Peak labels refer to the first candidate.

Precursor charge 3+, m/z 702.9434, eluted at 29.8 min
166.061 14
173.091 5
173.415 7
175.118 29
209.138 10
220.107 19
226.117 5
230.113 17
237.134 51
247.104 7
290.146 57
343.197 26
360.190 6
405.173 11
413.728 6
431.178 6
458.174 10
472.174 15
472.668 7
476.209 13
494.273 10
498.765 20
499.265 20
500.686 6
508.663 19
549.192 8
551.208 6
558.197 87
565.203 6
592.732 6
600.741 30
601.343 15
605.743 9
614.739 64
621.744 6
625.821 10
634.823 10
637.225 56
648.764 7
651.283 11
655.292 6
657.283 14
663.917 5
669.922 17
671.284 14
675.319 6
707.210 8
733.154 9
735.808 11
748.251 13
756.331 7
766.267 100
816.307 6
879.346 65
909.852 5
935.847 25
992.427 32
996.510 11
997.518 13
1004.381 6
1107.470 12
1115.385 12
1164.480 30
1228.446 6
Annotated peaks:
175.118,y1
290.146,y2
405.173,y3
476.209,y4
637.225,y5
766.267,y6
879.346,y7
992.427,y8
1107.470,y9
1164.480,y10
651.283,y11++
935.847,y15++
1004.381,y16++
669.922,y16+++
237.134,b2
494.273,b4
655.292,b5
472.174,b7++
500.686,b8++
1115.385,b9
558.197,b9++
614.739,b10++
671.284,b11++
735.808,b12++
816.307,b13++
748.251,y6-H2O
431.178,y7-H2O++
549.192,b9-H2O++
605.743,b10-H2O++
209.138,a2
Proposed peptides:
- VHKEC[Carboxymethyl]C[Trioxidation]HGDLLEC[Carboxymethyl]ADDR (prob. 0.90)
Elemental formula: C81H127N25O35S3 | Error: -0.2 ppm | Bond coverage: 15 of 16 | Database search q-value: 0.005 | Protein match: Albumin (ALB, P02769) | Organism: Bos taurus | Precursor neutral mass: 2105.808 Da | Residues whose order the peaks leave open: K3-E4

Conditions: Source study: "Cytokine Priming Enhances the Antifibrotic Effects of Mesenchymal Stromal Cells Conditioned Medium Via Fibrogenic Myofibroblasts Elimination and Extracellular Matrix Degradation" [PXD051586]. The sample was sourced from Homo sapiens. The study tests whether conditioned medium from human adipose-derived mesenchymal stromal cells promotes fibrosis resolution in vitro, and whether cytokine priming of the cells enhances this effect. The secreted proteome of resting and cytokine-primed stromal cell conditioned medium from four donors was profiled by label-free LC-MS/MS. Sample details: strain: adipose-derived mesenchymal stromal cells; material: conditioned medium; treatment: none (resting); extract: proteins retained on 3 kDa filter. Proteins were cut into peptides with trypsin. Instrument used: Orbitrap Fusion.